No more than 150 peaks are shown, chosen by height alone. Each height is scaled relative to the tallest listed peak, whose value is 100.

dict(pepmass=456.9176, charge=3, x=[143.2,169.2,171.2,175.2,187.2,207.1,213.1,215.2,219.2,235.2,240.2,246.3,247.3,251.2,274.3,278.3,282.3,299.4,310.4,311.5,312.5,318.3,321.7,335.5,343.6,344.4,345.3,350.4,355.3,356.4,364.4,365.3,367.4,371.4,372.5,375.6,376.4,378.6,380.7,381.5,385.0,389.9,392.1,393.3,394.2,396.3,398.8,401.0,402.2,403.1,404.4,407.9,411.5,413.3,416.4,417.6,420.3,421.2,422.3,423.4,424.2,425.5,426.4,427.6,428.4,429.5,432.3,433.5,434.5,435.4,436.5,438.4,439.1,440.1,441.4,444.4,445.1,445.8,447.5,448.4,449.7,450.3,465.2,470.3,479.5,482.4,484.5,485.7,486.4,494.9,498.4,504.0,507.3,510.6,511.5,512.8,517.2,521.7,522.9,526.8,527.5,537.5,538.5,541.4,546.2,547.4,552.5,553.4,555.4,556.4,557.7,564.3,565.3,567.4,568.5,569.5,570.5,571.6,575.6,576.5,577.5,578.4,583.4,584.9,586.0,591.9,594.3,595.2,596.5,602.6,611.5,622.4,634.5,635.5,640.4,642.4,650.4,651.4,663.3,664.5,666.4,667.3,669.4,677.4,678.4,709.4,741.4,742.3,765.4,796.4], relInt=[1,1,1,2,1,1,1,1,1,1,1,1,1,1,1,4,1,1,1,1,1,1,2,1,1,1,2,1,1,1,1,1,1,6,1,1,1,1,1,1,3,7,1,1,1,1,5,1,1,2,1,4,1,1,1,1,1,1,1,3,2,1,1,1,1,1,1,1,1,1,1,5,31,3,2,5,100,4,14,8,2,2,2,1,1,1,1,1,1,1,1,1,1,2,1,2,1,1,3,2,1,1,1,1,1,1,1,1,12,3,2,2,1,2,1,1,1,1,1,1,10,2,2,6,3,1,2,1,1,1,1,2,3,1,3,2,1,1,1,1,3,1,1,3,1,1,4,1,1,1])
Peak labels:
y5++ 278.3
b8++ 407.9
b9-H2O++ 447.5
y9++ 450.3
y5 555.4
b6 640.4
Interpretation: EKPDLGSSPLPTK
Match probability: 0.99
PTMs: none; Intensity explained: 10%; Bonds covered: 3 of 12

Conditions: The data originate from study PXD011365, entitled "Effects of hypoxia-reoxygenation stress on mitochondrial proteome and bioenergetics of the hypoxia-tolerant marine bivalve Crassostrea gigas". Organism(s): Magallana gigas. Enzymatic digestion was performed using trypsin. Fragment tolerance: 0.5 m/z.